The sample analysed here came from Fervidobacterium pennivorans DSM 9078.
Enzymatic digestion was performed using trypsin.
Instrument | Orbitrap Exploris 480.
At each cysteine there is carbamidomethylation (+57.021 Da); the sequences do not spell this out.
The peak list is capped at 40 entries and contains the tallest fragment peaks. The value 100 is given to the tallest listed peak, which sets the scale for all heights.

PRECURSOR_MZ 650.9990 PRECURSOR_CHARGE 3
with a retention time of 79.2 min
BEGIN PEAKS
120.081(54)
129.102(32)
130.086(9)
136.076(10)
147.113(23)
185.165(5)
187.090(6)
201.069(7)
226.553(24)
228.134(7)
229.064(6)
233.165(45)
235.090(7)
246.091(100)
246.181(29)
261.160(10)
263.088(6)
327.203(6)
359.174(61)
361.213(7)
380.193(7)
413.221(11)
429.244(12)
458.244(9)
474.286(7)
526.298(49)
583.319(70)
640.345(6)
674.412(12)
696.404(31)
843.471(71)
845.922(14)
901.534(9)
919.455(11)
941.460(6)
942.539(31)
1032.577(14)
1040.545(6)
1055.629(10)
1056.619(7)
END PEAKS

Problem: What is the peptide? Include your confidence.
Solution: IFDDENGKMNLSLLDVK [0.99]

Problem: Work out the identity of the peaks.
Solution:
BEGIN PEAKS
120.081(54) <Imm-F>
129.102(32) <y1-H2O>
130.086(9) <y1-NH3>
136.076(10) <unknown>
147.113(23) <y1>
185.165(5) <unknown>
187.090(6) <unknown>
201.069(7) <unknown>
226.553(24) <unknown>
228.134(7) <unknown>
229.064(6) <unknown>
233.165(45) <a2>
235.090(7) <unknown>
246.091(100) <unknown>
246.181(29) <y2>
261.160(10) <b2>
263.088(6) <unknown>
327.203(6) <unknown>
359.174(61) <unknown>
361.213(7) <y3>
380.193(7) <unknown>
413.221(11) <unknown>
429.244(12) <unknown>
458.244(9) <unknown>
474.286(7) <y4>
526.298(49) <unknown>
583.319(70) <unknown>
640.345(6) <unknown>
674.412(12) <y6>
696.404(31) <unknown>
843.471(71) <unknown>
845.922(14) <y15²⁺>
901.534(9) <y8>
919.455(11) <y16²⁺>
941.460(6) <unknown>
942.539(31) <unknown>
1032.577(14) <y9>
1040.545(6) <unknown>
1055.629(10) <unknown>
1056.619(7) <unknown>
END PEAKS
Probably co-isolated: MNLVFLGPPGAGK (2+, m/z 650.86): b2 246.091 | b3 359.174 | y5 429.244 | b4 458.244 | y6 526.298 | y7 583.319 | y8 696.404 | y9 843.471 | y10 942.539 | y11 1055.629